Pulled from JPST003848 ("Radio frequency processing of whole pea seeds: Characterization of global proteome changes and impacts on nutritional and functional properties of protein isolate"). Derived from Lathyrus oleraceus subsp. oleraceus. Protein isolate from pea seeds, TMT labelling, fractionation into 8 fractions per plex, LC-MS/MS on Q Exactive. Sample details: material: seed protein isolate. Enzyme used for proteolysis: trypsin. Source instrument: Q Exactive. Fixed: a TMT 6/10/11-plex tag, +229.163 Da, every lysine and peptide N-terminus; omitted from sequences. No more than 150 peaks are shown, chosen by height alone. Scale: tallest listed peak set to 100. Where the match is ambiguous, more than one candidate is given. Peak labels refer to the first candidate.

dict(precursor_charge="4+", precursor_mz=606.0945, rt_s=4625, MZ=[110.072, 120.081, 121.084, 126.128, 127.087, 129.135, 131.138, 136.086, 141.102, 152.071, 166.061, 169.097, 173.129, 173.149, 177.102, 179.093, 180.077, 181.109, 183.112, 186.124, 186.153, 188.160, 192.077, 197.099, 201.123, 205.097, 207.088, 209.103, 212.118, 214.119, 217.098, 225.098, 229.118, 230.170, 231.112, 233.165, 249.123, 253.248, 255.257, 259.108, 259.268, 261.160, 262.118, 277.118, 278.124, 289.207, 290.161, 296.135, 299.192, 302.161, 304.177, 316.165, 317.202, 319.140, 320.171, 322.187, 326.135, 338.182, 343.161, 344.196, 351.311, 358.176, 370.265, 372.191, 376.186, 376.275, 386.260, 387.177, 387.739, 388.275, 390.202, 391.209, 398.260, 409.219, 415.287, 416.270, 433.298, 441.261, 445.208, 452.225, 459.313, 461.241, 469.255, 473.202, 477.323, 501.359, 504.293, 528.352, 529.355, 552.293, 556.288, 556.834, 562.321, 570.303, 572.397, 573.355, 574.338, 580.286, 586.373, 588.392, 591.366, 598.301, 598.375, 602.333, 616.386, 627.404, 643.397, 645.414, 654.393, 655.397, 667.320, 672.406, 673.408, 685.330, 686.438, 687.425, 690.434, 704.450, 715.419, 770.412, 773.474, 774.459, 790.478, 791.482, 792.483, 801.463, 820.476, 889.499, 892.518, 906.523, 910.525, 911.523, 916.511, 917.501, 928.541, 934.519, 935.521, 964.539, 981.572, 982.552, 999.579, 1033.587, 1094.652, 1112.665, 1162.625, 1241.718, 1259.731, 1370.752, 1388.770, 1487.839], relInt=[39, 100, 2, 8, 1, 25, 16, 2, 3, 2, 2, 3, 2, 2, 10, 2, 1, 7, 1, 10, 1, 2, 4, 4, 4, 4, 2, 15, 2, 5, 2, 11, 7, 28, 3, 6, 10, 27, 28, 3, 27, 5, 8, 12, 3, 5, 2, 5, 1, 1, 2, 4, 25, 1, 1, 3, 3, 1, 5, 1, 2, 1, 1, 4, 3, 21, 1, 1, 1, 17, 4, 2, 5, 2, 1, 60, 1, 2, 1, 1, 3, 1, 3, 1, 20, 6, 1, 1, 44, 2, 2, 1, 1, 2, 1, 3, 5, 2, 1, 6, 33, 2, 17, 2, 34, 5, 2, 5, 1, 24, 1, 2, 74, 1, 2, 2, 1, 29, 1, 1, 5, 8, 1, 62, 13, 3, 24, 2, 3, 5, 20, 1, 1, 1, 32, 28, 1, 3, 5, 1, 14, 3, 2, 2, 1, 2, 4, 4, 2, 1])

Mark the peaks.
Imm-F (120.081), b5 (673.408), y5 (791.482), b2 (416.270), b3 (529.355), Imm-H (110.072), b4 (616.386), y3 (591.366), y6 (928.541), y4 (704.450), tag ion (230.170), b7 (934.519), b1 (317.202), reporter (129.135), b6 (820.476), b5-H2O (655.397), y1 (376.275), y6-H2O (910.525), y2 (477.323), a2 (388.275), b4-H2O (598.375), reporter (131.138), internal AH (209.103), y7 (999.579), a6 (792.483), internal EF (277.118), internal HS (225.098), internal GF-CO (177.102), internal EF-CO (249.123), internal NV-CO (186.124), reporter (126.128), internal FN (262.118), y5-NH3 (774.459), internal AH-CO (181.109), internal VE (229.118), a3 (501.359), internal FL-CO (233.165), a4 (588.392), internal NV (214.119), internal AHS (296.135), y5-H2O (773.474), a1 (289.207), b2-H2O (398.260), internal FL (261.160), y7-H2O (981.572), a5 (645.414), internal NVE (343.161), y3-NH3 (574.338), a7 (906.523), y9 (1259.731), y10-H2O (1370.752), internal EFL-H2O (372.191), internal LS (201.123), internal EFL (390.202), internal GF (205.097), b8 (1033.587), y3-H2O (573.355), internal AHS-H2O (278.124), internal EF-H2O (259.108), internal LAH (322.187), y2-H2O (459.313), internal VEF (376.186), internal FLAH (469.255), y8-H2O (1094.652), y9-H2O (1241.718), y4-NH3 (687.425), internal HS-H2O (207.088), internal LAHS (409.219), internal LS-CO (173.129), y4-H2O (686.438), Imm-F isotope (121.084), internal EFL isotope (391.209), y8 (1112.665), y10 (1388.770), internal GFN (319.140), internal LS-H2O (183.112), y11 (1487.839), internal HSL (338.182), b7 isotope (935.521), internal VEF-H2O (358.176), internal HSLN (452.225), b7-NH3 (917.501), b9 (1162.625), y6-H2O isotope (911.523), internal EFLA (461.241), y7-NH3 (982.552), b7-H2O (916.511), internal HSL-H2O (320.171), y8 2+ (556.834)

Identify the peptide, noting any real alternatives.
SVLSGFNVEFLAHSLNTK
ID confidence: firm, 99%
Other candidates: nothing close